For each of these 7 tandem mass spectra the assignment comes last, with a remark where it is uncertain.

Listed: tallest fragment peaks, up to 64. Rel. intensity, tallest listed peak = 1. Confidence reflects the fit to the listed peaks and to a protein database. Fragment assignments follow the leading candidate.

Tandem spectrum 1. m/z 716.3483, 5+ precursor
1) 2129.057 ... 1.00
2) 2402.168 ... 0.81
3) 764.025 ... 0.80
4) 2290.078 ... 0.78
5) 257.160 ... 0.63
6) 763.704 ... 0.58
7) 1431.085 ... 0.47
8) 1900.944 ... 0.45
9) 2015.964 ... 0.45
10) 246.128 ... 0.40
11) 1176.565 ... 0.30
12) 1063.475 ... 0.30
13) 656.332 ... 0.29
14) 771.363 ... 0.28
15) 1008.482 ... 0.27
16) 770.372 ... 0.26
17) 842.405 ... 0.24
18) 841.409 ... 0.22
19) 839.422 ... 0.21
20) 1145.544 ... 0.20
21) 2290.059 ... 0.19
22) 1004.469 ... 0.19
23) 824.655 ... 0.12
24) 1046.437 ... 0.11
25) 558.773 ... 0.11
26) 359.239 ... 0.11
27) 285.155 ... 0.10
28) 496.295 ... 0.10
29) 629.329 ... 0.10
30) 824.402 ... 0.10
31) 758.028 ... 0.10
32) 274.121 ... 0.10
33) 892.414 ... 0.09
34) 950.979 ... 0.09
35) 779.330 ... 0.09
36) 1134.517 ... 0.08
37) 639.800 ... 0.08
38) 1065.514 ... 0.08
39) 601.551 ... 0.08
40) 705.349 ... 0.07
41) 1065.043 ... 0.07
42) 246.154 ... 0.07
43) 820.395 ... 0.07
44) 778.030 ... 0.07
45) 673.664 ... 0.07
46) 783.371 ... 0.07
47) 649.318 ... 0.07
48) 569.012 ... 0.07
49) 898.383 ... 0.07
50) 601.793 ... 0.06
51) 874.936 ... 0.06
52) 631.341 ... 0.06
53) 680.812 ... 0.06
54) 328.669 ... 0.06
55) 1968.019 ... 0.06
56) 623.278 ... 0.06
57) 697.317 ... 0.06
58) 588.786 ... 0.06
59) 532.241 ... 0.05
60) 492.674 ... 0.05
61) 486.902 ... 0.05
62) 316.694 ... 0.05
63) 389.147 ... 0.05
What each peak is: 246.154 -> y2 +AR; 359.239 -> y3 +L; 496.295 -> y4 +H; 770.372 -> y6 +NC[+57.0215]; 841.409 -> y7 +A; 1004.469 -> y8 +Y; 486.902 -> y12+++; 1900.944 -> y16; 950.979 -> y16++; 2015.964 -> y17 +D; 1008.482 -> y17++; 2129.057 -> y18 +L; 1065.043 -> y18++; 763.704 -> y19+++ +C[+57.0215]; 2402.168 -> y20 +L; 285.155 -> b2 +[+57.0215]-NL; 656.332 -> b5 +NEK; 328.669 -> b5++; 771.363 -> b6 +D; 1063.475 -> b8 +YE; 532.241 -> b8++; 1176.565 -> b9 +L; 588.786 -> b9++; 623.278 -> y10-NH3++; 1046.437 -> b8-NH3; 257.160 -> a2; 246.128 -> internal LC[+57.0215]-CO; 274.121 -> internal LC[+57.0215]; 389.147 -> internal C[+57.0215]LD
Suggested sequence: [+57.0215]-NLNEKDYELLC[+57.0215]LDGTRKPVEEYANC[+57.0215]HLAR - 0.60; alternatively none of these - 0.40

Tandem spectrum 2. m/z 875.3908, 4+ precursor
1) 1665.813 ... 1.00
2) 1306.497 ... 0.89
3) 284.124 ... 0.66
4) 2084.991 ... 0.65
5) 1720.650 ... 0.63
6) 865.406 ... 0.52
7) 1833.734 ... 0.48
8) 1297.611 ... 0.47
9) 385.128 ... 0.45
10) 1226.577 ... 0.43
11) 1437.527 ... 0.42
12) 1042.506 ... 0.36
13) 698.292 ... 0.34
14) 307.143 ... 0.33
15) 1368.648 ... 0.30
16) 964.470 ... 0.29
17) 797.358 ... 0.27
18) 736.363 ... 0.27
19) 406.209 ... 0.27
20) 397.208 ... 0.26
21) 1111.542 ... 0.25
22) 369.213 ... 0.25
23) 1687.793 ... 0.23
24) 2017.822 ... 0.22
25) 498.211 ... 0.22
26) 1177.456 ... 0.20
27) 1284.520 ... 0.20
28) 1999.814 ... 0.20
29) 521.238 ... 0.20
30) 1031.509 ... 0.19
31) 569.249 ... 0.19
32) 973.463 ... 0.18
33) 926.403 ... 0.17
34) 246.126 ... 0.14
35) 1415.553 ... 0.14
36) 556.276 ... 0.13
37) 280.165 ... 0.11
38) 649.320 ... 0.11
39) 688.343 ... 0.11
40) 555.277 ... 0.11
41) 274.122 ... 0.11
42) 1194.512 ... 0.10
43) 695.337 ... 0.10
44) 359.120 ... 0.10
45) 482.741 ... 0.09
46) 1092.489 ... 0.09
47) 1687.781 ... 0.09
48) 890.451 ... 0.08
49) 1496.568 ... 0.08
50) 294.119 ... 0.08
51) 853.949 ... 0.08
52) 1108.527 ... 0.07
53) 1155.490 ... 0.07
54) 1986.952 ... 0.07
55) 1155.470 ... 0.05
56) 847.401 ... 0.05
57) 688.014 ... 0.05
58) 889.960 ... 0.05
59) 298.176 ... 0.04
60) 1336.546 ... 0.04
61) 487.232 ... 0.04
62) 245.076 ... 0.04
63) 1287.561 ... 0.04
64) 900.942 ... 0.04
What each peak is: 307.143 -> y2 +C[+57.0215]K; 406.209 -> y3 +V; 521.238 -> y4 +D; 736.363 -> y6 +SK; 246.126 -> y6+++; 865.406 -> y7 +E; 964.470 -> y8 +V; 482.741 -> y8++; 1111.542 -> y9 +F; 556.276 -> y9++; 1226.577 -> y10 +D; 1297.611 -> y11 +A; 1368.648 -> y12 +A; 1665.813 -> y15 +PSL; 889.960 -> y16++ +L; 1986.952 -> y18 +AD[+21.9819]; 1042.506 -> y19++ +P; 695.337 -> y19+++; 385.128 -> b3 +SHC[+57.0215]; 498.211 -> b4 +I; 569.249 -> b5 +A; 698.292 -> b6 +E; 797.358 -> b7 +V; 926.403 -> b8 +E; 1155.470 -> b10 +ND; 1284.520 -> b11 +E; 1415.553 -> b12 +M; 1720.650 -> b15 +PAD[+21.9819]; 1833.734 -> b16 +L; 2017.822 -> b18 +PS; 1194.512 -> b22++; 847.401 -> y7-H2O; 1999.814 -> b18-H2O; 245.076 -> internal DE; 274.122 -> internal C[+57.0215]I; 280.165 -> internal LPS-H2O; 298.176 -> internal LPS; 359.120 -> internal END; 369.213 -> internal PSLA; 555.277 -> internal PSLAAD
Suggested sequence: SHC[+57.0215]IAEVENDEMPADLPSLAADFVESKDVC[+57.0215]K with a sodium ion in place of a proton (+21.982 Da); the site is not settled - 0.90
Protein match: Albumin (ALB, P02768)
Position in protein: 311-341

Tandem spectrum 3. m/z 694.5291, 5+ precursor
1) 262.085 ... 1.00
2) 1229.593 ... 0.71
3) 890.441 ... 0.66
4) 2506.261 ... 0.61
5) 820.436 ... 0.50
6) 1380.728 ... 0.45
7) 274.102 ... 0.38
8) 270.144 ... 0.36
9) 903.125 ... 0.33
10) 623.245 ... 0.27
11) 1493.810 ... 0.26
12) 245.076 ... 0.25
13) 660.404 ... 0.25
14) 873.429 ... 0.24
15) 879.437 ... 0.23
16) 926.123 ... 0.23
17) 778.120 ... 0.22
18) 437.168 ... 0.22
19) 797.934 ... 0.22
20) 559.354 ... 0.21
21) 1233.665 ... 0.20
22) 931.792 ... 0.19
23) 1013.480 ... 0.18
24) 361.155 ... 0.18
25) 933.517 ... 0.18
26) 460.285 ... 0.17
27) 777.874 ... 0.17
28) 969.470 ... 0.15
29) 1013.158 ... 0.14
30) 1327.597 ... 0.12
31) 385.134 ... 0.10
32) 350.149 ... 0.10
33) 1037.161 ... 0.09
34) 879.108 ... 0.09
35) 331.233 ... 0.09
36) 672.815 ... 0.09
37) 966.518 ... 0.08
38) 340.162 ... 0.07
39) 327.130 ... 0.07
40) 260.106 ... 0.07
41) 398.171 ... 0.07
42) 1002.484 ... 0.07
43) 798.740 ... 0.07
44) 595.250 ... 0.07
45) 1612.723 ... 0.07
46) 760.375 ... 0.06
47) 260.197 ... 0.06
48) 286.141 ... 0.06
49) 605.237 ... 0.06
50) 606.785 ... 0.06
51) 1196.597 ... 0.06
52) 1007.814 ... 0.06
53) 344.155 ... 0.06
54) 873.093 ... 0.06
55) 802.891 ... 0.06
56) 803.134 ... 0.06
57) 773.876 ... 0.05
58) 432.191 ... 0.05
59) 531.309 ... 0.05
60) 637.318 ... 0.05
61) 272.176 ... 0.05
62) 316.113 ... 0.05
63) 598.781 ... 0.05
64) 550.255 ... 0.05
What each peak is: 460.285 -> y4; 559.354 -> y5 +V; 660.404 -> y6 +T; 820.436 -> y7 +C[+57.0215]; 933.517 -> y8 +L; 531.309 -> y9++ +K; 1233.665 -> y11 +GD; 1380.728 -> y12 +F; 1493.810 -> y13 +L; 797.934 -> y14++ +T; 966.518 -> y17++ +SLH; 1196.597 -> y20++ +C[+57.0215]DK[+57.0215]; 2506.261 -> y21 +N; 879.108 -> y22+++ +E; 931.792 -> y24+++ +SA; 1013.158 -> y26+++ +DE; 262.085 -> b2 +TC[+57.0215]; 361.155 -> b3 +V; 432.191 -> b4 +A; 245.076 -> internal DE; 260.106 -> internal C[+57.0215]V; 286.141 -> internal VAD; 316.113 -> internal ADE; 879.437 -> y22+++ M+1
Suggested sequence: TC[+57.0215]VADESAENC[+57.0215]DK[+57.0215]SLHTLFGDKLC[+57.0215]TVATLR - 0.35; alternatively TC[+57.0215]VADESAENC[+57.0215]D[+57.0215]KSLHTLFGDKLC[+57.0215]TVATLR - 0.15; alternatively TC[+57.0215]VADE[+57.0215]SAENC[+57.0215]DKSLHTLFGDKLC[+57.0215]TVATLR - 0.05; alternatively TC[+57.0215]VADESAE[+57.0215]NC[+57.0215]DKSLHTLFGDKLC[+57.0215]TVATLR - 0.05; alternatively none of these - 0.40

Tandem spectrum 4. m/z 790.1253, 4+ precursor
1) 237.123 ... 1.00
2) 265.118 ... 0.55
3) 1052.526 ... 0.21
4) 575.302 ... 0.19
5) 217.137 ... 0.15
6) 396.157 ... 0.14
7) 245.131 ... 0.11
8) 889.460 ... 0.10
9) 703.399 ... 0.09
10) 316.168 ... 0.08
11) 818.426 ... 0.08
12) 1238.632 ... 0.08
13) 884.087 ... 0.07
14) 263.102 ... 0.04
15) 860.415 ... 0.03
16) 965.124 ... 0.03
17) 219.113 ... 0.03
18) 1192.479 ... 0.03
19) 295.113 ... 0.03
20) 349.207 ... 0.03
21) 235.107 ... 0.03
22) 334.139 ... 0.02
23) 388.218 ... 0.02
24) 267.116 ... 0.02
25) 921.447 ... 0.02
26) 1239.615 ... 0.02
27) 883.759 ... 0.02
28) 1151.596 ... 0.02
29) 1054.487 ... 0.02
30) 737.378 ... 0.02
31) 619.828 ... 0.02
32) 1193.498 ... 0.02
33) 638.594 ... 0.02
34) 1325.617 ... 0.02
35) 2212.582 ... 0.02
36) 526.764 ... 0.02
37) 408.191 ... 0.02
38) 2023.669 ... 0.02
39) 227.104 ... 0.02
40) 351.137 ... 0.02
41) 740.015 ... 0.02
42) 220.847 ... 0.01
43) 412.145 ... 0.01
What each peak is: 349.207 -> y3 +TTK; 575.302 -> y5 +PE; 703.399 -> y6 +K; 818.426 -> y7 +D; 889.460 -> y8 +A; 1052.526 -> y9 +Y; 526.764 -> y9++; 1151.596 -> y10 +V; 1238.632 -> y11 +S; 883.759 -> y23+++; 921.447 -> y24+++ +L; 965.124 -> y25+++ +M; 265.118 -> b2 +TY; 396.157 -> b3 +M; 1192.479 -> b10; 237.123 -> a2; 217.137 -> internal ML-CO; 219.113 -> internal AF; 227.104 -> internal PE; 235.107 -> internal YA; 245.131 -> internal ML; 267.116 -> internal YM-CO; 295.113 -> internal YM; 316.168 -> internal MLA
Suggested sequence: TYMLAFDVNDEKNWGLSVYADKPETTK with a sodium ion in place of a proton (+21.982 Da); the site is not settled - 0.40; alternatively none of these - 0.60

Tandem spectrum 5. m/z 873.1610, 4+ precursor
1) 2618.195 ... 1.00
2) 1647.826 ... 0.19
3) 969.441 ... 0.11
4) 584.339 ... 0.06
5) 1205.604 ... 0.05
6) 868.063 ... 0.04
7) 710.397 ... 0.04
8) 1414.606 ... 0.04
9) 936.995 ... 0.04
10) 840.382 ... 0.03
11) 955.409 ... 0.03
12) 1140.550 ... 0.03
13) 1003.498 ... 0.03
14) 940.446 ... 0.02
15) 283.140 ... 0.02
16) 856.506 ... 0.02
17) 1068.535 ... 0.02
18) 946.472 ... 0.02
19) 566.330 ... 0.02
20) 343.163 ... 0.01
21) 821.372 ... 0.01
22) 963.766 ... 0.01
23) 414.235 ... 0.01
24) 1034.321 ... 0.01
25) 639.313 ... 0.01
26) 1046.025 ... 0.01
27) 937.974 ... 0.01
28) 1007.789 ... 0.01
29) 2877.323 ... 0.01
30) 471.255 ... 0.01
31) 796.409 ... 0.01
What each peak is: 946.472 -> y7; 1003.498 -> y8 +G; 1140.550 -> y9 +H; 1647.826 -> y14; 936.995 -> y16++ +PK; 969.441 -> y25+++; 343.163 -> b4; 471.255 -> b5 +K; 584.339 -> b6 +L; 566.330 -> b6-H2O; 414.235 -> internal GDKL
Suggested sequence: AVGDKLPEC[+57.0215]EADDGC[+57.0215]PKPPEIAHGYVEH[+57.0215]SVR - 0.25; alternatively AVGDKLPEC[+57.0215]EADDGC[+57.0215]PKPPEIAHGYVE[+57.0215]HSVR - 0.10; alternatively none of these - 0.65

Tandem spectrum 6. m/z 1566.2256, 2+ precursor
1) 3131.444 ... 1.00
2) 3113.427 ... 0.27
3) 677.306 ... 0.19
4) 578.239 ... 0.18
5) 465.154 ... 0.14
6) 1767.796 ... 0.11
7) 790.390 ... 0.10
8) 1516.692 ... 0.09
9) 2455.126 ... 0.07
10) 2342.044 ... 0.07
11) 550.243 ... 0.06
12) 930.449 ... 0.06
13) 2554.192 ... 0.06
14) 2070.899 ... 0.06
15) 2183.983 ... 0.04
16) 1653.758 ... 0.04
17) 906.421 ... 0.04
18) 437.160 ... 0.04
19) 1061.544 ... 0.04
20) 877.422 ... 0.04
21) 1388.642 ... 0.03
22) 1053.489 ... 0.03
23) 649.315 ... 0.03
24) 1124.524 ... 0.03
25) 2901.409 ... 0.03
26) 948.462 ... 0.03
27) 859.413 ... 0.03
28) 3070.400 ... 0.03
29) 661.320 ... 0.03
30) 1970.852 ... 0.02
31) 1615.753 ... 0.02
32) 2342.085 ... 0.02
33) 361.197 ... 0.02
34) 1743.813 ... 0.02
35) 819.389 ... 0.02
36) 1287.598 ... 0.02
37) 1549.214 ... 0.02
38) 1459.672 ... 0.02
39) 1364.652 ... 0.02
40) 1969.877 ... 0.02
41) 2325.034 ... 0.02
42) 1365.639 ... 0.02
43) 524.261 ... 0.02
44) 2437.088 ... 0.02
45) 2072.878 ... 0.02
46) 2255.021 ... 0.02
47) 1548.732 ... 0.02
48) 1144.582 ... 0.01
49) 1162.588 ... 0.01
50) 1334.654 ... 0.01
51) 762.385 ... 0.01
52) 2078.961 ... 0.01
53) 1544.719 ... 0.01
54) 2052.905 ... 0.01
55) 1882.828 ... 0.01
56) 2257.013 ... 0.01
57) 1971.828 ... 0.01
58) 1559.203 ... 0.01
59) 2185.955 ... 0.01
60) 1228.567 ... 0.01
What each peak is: 361.197 -> y2 +WR; 524.261 -> y3 +Y; 661.320 -> y4 +H; 819.389 -> y6 +GT; 906.421 -> y7 +S; 1053.489 -> y8 +F; 1124.524 -> y9 +A; 1287.598 -> y10 +Y; 1388.642 -> y11 +T; 1459.672 -> y12 +A; 1516.692 -> y13 +G; 1653.758 -> y14 +H; 1767.796 -> y15 +N; 1882.828 -> y16 +D; 2070.899 -> y18 +TS; 2183.983 -> y19 +L; 2255.021 -> y20 +A; 2342.044 -> y21 +S; 2455.126 -> y22 +L; 2554.192 -> y23 +V; 2901.409 -> y26 +PHL; 465.154 -> b4; 578.239 -> b5 +L; 677.306 -> b6 +V; 790.390 -> b7 +L; 877.422 -> b8 +S; 948.462 -> b9 +A; 1061.544 -> b10 +L; 1162.588 -> b11 +T; 1364.652 -> b13 +SD; 1615.753 -> b15 +NH; 1743.813 -> b17 +GA; 2078.961 -> b20 +TYA; 2052.905 -> y18-H2O; 2325.034 -> y21-NH3; 859.413 -> b8-H2O; 930.449 -> b9-H2O; 1144.582 -> b11-H2O; 437.160 -> a4; 550.243 -> a5; 649.315 -> a6; 3131.444 -> precursor
Suggested sequence: C[+39.9949]SPHLVLSALTSDNHGATYAFSGTHYWR - 0.70; alternatively none of these - 0.30

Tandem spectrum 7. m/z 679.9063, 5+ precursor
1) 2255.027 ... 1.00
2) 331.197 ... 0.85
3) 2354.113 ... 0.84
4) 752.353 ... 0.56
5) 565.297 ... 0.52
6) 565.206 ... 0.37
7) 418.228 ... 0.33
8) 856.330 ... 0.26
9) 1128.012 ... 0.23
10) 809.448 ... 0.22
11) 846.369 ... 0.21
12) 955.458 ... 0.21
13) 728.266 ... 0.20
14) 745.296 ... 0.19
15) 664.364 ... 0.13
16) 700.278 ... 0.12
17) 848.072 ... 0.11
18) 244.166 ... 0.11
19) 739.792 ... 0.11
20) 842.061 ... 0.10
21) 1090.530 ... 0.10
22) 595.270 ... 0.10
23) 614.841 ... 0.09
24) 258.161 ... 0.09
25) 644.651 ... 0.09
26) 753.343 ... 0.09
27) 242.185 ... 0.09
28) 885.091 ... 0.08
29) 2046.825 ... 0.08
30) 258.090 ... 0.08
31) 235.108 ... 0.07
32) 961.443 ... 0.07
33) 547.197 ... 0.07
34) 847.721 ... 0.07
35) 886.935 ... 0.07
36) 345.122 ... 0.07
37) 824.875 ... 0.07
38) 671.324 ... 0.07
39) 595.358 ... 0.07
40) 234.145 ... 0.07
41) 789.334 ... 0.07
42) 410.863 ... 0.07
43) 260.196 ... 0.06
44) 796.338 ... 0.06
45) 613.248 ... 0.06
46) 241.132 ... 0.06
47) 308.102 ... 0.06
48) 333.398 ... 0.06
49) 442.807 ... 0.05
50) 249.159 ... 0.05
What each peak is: 234.145 -> y2 +SK; 331.197 -> y3 +P; 418.228 -> y4 +S; 565.297 -> y5 +F; 664.364 -> y6 +V; 886.935 -> y15++; 955.458 -> y16++ +H; 2255.027 -> y19 +SEE; 1128.012 -> y19++; 752.353 -> y19+++; 2354.113 -> y20 +V; 345.122 -> b3 +SPC[+57.0215]; 565.206 -> b5 +YG; 728.266 -> b6 +Y; 856.330 -> b7 +Q; 547.197 -> b5-H2O; 700.278 -> a6; 235.108 -> internal AY; 258.090 -> internal PC[+57.0215]
Suggested sequence: SPC[+57.0215]YGYQWVSEEHEEAHH[+57.0215]TAYLVFSPSK - 0.15; alternatively SPC[+57.0215]YGYQWVSEEHEEAH[+57.0215]HTAYLVFSPSK - 0.15; alternatively SPC[+57.0215]YGYQWVSEEHEE[+57.0215]AHHTAYLVFSPSK - 0.05; alternatively SPC[+57.0215]YGYQWVSEEHE[+57.0215]EAHHTAYLVFSPSK - 0.05; alternatively none of these - 0.60

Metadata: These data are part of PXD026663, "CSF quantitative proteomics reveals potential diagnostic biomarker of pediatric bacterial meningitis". Derived from Homo sapiens. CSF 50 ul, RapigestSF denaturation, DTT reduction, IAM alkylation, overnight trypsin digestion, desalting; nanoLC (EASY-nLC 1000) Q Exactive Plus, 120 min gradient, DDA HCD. Digested with trypsin. Fragment peaks have been charge-reduced to 1+ wherever their charge could be determined.